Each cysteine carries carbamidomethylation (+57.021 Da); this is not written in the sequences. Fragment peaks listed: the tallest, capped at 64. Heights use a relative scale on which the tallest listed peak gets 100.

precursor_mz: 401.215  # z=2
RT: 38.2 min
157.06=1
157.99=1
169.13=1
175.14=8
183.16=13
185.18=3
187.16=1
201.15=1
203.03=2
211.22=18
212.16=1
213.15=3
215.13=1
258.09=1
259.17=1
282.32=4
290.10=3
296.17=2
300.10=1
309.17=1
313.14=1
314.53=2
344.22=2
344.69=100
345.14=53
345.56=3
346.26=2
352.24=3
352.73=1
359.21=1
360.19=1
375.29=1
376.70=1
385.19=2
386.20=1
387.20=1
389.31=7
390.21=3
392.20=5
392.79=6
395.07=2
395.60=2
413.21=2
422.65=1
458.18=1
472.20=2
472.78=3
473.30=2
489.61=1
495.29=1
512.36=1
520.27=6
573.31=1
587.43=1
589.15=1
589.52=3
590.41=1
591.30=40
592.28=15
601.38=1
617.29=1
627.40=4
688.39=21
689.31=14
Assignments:
175.14,y1
290.10,y2
389.31,y3
520.27,y4
591.30,y5
688.39,y6
344.69,y6²⁺
211.22,b2
282.32,b3
627.40,b6
183.16,a2
392.20,prec-H2O²⁺
592.28,y5 isotope
Leading candidate: IPAMVDR - 0.99
Elemental formula: C34H60N10O10S | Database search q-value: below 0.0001 | Protein: Glutathione transferase (AB1Y20_006042, A0AB34J249) | Residues: 121-127 | Observed mass: 800.415 Da | Residues whose order the peaks leave open: none

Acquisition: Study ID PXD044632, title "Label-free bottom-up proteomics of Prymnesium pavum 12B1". Source organism: Prymnesium parvum. Conditions of this sample: strain: 12B1; material: lyophilized cell pellet; extract: tryptic peptides (urea/SDS lysate). Proteins were proteolysed with trypsin. Fragmentation was carried out by CID, with Orbitrap Fusion as the instrument. Fragment masses are of low resolution, good to about 0.5 m/z.